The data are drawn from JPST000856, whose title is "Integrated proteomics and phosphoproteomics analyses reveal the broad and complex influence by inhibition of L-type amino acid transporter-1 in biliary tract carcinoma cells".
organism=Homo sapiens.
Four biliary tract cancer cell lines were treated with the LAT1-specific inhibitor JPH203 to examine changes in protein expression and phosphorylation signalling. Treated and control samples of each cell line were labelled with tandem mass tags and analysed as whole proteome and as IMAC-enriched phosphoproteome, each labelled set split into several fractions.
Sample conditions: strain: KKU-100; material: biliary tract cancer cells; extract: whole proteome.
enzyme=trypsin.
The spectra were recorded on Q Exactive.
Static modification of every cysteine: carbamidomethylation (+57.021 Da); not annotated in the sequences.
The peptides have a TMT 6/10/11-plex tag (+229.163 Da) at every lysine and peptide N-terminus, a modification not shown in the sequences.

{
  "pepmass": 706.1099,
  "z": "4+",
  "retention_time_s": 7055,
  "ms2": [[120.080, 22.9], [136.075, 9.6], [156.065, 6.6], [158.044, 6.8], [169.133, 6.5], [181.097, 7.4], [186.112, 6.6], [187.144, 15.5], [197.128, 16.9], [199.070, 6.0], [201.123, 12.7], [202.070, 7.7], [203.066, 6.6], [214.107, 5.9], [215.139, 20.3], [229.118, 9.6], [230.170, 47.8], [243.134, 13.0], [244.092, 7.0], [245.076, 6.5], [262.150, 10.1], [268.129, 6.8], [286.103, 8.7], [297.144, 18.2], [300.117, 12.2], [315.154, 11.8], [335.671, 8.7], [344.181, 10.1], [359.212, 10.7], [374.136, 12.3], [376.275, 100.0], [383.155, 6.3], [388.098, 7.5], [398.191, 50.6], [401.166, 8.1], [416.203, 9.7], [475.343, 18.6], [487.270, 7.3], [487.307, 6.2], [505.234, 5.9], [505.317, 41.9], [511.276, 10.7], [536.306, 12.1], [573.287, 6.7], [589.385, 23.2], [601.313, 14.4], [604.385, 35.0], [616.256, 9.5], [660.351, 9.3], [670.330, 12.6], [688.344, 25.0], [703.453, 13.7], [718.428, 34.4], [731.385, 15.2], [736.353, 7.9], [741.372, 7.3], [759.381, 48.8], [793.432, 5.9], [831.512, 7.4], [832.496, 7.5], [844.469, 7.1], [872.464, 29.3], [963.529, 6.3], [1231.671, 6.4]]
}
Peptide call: EQNSALPTSSQDEELMEVVEK (confidence 99%)
Modified residues: only the fixed ones; Molecular formula: C113[13C]8H199N27[15N]2O45S; Error: +0.0 ppm; Share of listed intensity explained: 47%; Bond coverage: 12 of 20; Protein's organism: Homo sapiens; Precursor neutral mass: 2820.410 Da
Ion assignments: 230.170: cleaved tag; 359.212: b1; 376.275: y1; 487.270: b2; 487.307: y2-H2O; 505.317: y2; 601.313: b3; 604.385: y3; 616.256: internal PTSSQD; 660.351: a4; 670.330: b4-H2O; 688.344: b4; 703.453: y4; 731.385: a5; 741.372: b5-H2O; 759.381: b5; 832.496: y5; 844.469: a6; 872.464: b6; 963.529: y6